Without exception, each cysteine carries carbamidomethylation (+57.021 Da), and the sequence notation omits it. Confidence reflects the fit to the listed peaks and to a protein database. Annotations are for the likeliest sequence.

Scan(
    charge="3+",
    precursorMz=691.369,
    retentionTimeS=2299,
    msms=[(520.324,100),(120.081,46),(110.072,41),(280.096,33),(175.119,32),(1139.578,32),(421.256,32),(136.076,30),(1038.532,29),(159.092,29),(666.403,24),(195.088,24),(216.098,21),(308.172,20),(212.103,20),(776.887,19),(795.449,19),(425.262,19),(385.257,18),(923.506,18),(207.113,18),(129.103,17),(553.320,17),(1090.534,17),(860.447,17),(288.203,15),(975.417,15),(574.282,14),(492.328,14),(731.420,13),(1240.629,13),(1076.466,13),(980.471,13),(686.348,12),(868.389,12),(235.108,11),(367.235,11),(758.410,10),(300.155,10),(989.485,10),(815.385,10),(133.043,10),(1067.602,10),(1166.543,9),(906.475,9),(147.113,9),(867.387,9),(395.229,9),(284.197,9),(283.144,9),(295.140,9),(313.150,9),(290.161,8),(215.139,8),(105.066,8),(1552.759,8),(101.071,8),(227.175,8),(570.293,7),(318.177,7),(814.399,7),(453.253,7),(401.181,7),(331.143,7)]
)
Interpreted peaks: imm. Q (101.071) | imm. H (110.072) | y1 (175.119) | b2 (195.088) | internal-PN (212.103) | internal-NT (216.098) | internal-LL (227.175) | internal-GLL (284.197) | y2 (288.203) | b3-H2O (290.161) | internal-PNT-H2O (295.140) | b3 (308.172) | internal-PNT (313.150) | b4 (421.256) | y3 (425.262) | y7-H2O 2+ (453.253) | a5 (492.328) | b5 (520.324) | y4 (553.320) | y9 2+ (570.293) | y5 (666.403) | b7 (731.420) | y13 2+ (776.887) | y6 (795.449) | y7-NH3 (906.475) | y7 (923.506) | y8 (1038.532) | y9 (1139.578) | y10 (1240.629) | y13 (1552.759)
Top hit: HGLLVPNTTTDQELQHLR
Probability correct: 0.99
PTMs: none
Formula: C89H146N28O29
Theoretical neutral mass: 2071.0811 Da
Explained intensity: 56%
Bonds covered: 15 of 17
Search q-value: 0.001
Observed mass: 2071.085 Da

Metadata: Cleaved with trypsin. For these measurements the instrument was Q Exactive HF.